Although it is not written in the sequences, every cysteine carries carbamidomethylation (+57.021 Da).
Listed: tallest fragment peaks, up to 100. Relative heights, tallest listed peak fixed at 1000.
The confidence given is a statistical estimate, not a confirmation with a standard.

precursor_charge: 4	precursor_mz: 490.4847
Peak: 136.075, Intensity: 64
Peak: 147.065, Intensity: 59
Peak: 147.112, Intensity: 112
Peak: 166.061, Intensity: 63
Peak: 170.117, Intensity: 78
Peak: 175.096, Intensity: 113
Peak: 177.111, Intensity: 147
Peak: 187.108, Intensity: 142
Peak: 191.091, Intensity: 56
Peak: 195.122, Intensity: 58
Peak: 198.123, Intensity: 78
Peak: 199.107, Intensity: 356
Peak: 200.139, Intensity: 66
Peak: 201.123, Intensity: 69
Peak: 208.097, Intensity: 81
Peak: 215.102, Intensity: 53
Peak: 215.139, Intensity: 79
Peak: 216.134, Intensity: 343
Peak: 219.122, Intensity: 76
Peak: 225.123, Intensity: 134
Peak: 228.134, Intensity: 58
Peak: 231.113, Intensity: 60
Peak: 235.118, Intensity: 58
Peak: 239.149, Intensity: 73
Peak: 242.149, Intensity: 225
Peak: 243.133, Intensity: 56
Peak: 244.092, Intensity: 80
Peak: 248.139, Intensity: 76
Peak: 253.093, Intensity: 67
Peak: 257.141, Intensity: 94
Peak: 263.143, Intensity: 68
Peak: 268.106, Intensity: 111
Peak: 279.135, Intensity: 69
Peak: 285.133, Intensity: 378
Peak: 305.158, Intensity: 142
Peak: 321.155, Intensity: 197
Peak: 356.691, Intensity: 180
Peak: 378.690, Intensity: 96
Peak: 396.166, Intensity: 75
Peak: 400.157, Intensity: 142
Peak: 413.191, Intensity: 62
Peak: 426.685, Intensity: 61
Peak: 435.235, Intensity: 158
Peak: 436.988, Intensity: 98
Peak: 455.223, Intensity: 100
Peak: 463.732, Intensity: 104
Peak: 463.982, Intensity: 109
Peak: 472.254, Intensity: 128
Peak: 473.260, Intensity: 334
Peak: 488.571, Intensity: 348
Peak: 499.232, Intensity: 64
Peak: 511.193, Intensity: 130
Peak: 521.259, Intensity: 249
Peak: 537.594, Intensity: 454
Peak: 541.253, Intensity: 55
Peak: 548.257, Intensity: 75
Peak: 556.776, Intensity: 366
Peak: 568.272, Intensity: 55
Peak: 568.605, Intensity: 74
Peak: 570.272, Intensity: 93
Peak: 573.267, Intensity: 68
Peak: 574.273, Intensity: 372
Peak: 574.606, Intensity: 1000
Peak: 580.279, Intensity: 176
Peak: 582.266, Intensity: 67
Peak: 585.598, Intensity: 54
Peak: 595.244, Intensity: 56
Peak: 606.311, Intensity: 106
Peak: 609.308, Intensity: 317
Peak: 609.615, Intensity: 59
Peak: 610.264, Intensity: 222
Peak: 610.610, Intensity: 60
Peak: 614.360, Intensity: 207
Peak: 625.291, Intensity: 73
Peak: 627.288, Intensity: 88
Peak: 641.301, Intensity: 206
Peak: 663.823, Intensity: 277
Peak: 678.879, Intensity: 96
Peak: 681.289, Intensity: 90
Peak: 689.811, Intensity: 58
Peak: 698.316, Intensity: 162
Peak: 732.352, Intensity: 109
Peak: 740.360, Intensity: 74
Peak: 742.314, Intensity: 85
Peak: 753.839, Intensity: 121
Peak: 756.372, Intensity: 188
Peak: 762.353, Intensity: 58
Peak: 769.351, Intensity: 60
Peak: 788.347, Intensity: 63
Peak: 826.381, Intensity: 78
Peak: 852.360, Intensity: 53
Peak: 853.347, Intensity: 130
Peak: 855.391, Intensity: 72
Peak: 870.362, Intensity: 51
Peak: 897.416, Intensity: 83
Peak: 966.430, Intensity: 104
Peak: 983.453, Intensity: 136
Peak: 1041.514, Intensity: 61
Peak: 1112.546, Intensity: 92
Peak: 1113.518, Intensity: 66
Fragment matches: no ion series assigned
Peptide call: no peptide assigned

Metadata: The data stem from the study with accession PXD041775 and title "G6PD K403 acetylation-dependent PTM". The specimen is from Homo sapiens. Sample conditions: strain: HEK293T; material: immunoprecipitated Flag-tagged G6PD (gel band); extract: anti-Flag immunoprecipitation, in-gel tryptic digest. Proteolytic enzyme: trypsin. Fragmentation by HCD; spectra measured on Q Exactive.